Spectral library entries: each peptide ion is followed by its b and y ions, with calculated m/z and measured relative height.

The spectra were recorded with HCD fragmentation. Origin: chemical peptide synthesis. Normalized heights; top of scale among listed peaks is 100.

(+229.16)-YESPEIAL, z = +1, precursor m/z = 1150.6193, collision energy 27
(1019.5247 68) [b(7)]
(948.4876 88) [b(6)]
(835.4035 60) [b(5)]
(758.3931 1) [y(7)]
(706.3609 2) [b(4)]
(629.3505 4) [y(6)]
(609.3082 100) [b(3)]
(542.3184 11) [y(5)]
(522.2761 59) [b(2)]
(393.2336 26) [b(1)]

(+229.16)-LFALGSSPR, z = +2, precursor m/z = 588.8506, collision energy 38
(905.5294 31) [b(7)]
(834.4468 99) [y(8)]
(818.4974 40) [b(6)]
(731.4653 37) [b(5)]
(687.3784 43) [y(7)]
(674.4438 40) [b(4)]
(616.3413 26) [y(6)]
(561.3598 79) [b(3)]
(503.2572 28) [y(5)]
(490.3227 49) [b(2)]
(446.2358 6) [y(4)]
(359.2037 10) [y(3)]
(343.2543 100) [b(1)]
(272.1717 40) [y(2)]
(175.1190 37) [y(1)]

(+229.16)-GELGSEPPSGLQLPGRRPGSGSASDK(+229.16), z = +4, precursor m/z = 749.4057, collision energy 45
(1253.6575 4) [b(11)]
(1233.6486 3) [y(23)++]
(1140.5735 8) [b(10)]
(1097.1005 4) [y(20)++]
(1048.5741 5) [y(19)++]
(1034.5316 17) [y(9)]
(937.4788 3) [y(8)]
(903.4770 3) [y(25)+++]
(899.4672 7) [b(7)]
(873.7823 4) [b(25)+++]
(860.4628 2) [y(24)+++]
(807.4497 3) [y(14)++]
(802.4144 100) [b(6)]
(793.4253 4) [y(6)]
(750.9077 5) [y(13)++]
(736.4039 3) [y(5)]
(731.7361 18) [y(20)+++]
(699.3852 4) [y(19)+++]
(673.3718 54) [b(5)]
(649.3718 7) [y(4)]
(595.8200 2) [y(10)++]
(586.3398 42) [b(4)]
(581.3217 5) [y(15)+++]
(578.3347 10) [y(3)]
(538.6356 2) [y(14)+++]
(529.3184 19) [b(3)]
(491.3027 7) [y(2)]
(416.2343 47) [b(2)]
(376.2757 52) [y(1)]
(287.1917 12) [b(1)]

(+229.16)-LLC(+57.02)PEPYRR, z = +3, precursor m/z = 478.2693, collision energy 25
(842.4644 37) [b(5)]
(817.4315 4) [y(6)]
(720.3787 1) [y(5)]
(629.8444 16) [b(8)++]
(616.3690 51) [b(3)]
(591.3362 34) [y(4)]
(545.7767 6) [y(8)++]
(494.2834 3) [y(3)]
(489.2347 2) [y(7)++]
(456.3383 27) [b(2)]
(409.2194 10) [y(6)++]
(343.2543 8) [b(1)]
(296.1717 100) [y(4)++]
(175.1190 24) [y(1)]

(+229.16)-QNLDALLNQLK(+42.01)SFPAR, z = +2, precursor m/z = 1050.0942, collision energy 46
(1399.8057 7) [y(12)]
(1239.6895 2) [b(9)]
(1215.6844 2) [y(10)]
(1111.6309 6) [b(8)]
(1102.6003 3) [y(9)]
(997.5880 6) [b(7)]
(884.5039 29) [b(6)]
(860.4988 5) [y(7)]
(771.4199 52) [b(5)]
(747.4148 6) [y(6)]
(700.3827 100) [b(4)]
(585.3558 17) [b(3)]
(577.3093 11) [y(5)]
(490.2773 14) [y(4)]
(472.2717 67) [b(2)]
(358.2288 91) [b(1)]
(343.2088 45) [y(3)]
(246.1561 6) [y(2)]
(175.1190 73) [y(1)]

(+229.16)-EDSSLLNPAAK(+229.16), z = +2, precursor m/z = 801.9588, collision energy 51
(988.5148 4) [b(7)]
(874.4719 5) [b(6)]
(761.3879 25) [b(5)]
(729.4457 1) [y(5)]
(648.3038 78) [b(4)]
(615.4027 13) [y(4)]
(561.2718 54) [b(3)]
(518.3500 8) [y(3)]
(474.2397 100) [b(2)]
(447.3128 15) [y(2)]
(376.2757 22) [y(1)]
(359.2128 38) [b(1)]

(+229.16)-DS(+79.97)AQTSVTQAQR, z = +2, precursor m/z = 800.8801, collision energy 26
(1256.5631 37) [y(11)]
(1089.5647 71) [y(10)]
(1018.5276 22) [y(9)]
(890.4690 39) [y(8)]
(789.4213 27) [y(7)]
(711.2912 21) [b(4)]
(603.3209 25) [y(5)]
(512.1955 64) [b(2)]
(374.2146 30) [y(3)]
(345.1971 100) [b(1)]
(303.1775 18) [y(2)]
(175.1190 67) [y(1)]